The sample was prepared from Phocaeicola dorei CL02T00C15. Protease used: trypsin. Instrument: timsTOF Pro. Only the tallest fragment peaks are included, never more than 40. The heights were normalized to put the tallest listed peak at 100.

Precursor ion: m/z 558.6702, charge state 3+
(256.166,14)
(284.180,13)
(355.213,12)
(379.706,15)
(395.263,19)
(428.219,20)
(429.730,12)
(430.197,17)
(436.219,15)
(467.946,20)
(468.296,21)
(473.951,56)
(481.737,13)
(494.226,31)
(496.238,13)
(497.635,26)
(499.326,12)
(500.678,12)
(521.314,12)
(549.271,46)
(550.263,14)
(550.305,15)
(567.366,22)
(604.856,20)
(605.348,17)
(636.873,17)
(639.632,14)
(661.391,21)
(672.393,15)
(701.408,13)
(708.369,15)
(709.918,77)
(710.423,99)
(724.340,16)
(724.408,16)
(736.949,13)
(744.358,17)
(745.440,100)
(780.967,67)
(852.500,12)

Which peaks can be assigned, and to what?
355.21 [y3+], 468.30 [y4+], 567.37 [y5+], 284.18 [y5++], 852.50 [y8+], 604.86 [y11++], 661.39 [y12++], 709.92 [y13++], 745.44 [y14++], 780.97 [y15++], 256.17 [b3+], 701.41 [y13-NH3++], 430.20 [internal DKEG], 710.42 [y13++ iso1]

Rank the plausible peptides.
IAAPLLDKEGVVIAHK
Certainty: 99%

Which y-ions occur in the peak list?
y3, y4, y5, y8, y11, y12, y13, y14 and y15.

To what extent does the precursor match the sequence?
The error is +0.7 ppm relative to the theoretical m/z of 558.6698.

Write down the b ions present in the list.
b3.